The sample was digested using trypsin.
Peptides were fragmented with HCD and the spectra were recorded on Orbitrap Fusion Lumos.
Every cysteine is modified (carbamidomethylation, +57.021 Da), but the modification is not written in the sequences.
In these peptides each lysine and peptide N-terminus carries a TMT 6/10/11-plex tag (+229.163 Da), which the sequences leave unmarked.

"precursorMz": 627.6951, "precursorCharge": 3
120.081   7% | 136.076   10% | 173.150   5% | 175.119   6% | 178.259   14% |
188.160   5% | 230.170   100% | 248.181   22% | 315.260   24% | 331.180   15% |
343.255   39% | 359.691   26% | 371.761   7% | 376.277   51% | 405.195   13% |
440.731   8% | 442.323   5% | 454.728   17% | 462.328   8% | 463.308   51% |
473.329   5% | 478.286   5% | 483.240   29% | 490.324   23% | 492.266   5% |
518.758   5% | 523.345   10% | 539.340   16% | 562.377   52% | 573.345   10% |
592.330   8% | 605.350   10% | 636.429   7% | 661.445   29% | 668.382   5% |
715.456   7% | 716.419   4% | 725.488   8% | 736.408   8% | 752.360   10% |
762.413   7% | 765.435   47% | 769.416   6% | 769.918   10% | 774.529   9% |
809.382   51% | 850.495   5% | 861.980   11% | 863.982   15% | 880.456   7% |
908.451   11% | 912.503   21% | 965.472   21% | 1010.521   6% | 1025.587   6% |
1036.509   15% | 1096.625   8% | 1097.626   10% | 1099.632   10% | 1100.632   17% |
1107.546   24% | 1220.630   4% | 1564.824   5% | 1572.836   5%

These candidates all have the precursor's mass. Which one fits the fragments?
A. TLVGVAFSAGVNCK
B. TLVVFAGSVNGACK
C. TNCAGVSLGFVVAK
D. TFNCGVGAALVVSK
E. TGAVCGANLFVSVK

Candidate D, TFNCGVGAALVVSK. Count of matched b and y ions: 1 for A, 1 for B, 1 for C, 14 for D and 4 for E.

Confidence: very high
Labelled peaks: immonium F (120.081); intact tag (230.170); y1 (376.277); y2 (463.308); b2 (478.286); y3 (562.377); b3 (592.330); y4 (661.445); b4 (752.360); y5 (774.529); b5 (809.382); a6 (880.456); b6 (908.451); b7 (965.472); b8 (1036.509); b9 (1107.546); b10 (1220.630)